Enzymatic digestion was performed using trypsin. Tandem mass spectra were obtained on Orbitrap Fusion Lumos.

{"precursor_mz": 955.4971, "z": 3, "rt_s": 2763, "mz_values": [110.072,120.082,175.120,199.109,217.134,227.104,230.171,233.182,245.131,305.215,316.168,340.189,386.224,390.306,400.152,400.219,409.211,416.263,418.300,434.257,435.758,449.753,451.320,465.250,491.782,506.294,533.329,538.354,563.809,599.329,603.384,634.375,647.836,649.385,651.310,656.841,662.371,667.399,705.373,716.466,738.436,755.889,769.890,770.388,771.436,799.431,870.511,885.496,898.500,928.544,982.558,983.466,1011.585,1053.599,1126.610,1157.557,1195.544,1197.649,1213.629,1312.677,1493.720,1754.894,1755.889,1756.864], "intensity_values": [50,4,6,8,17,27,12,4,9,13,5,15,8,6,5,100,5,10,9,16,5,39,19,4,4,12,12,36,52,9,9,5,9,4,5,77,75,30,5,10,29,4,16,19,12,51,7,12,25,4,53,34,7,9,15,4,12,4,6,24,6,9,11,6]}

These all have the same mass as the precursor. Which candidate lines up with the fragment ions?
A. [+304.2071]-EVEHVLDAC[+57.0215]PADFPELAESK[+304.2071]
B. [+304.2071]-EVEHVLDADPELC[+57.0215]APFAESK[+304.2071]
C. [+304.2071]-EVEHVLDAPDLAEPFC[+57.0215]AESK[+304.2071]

It's B: [+304.2071]-EVEHVLDADPELC[+57.0215]APFAESK[+304.2071]. A count of matched b and y ions gives 17 for A, 26 for B and 18 for C.

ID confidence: 99%
Peak annotations: immonium H (110.072) | immonium F (120.082) | int(PE-CO) (199.109) | int(PF-CO) (217.134) | int(PE) (227.104) | int(PF) (245.131) | whole tag (305.215) | int(APF) (316.168) | int(PEL) (340.189) | b4^2 (400.219) | b1 (434.257) | b5^2 (449.753) | y1 (451.320) | int(VEHV) (465.250) | y6^2 (491.782) | b6^2 (506.294) | b2 (533.329) | y2 (538.354) | b7^2 (563.809) | b8^2 (599.329) | a3 (634.375) | b9-H2O^2 (647.836) | y3-H2O (649.385) | b9^2 (656.841) | b3 (662.371) | y3 (667.399) | b10^2 (705.373) | y4 (738.436) | b11^2 (769.890) | b11^2+i (770.388) | a4 (771.436) | b4 (799.431) | y5 (885.496) | b5 (898.500) | y6 (982.558) | b6 (1011.585) | y7 (1053.599) | b7 (1126.610) | b8 (1197.649) | y8 (1213.629) | b9 (1312.677)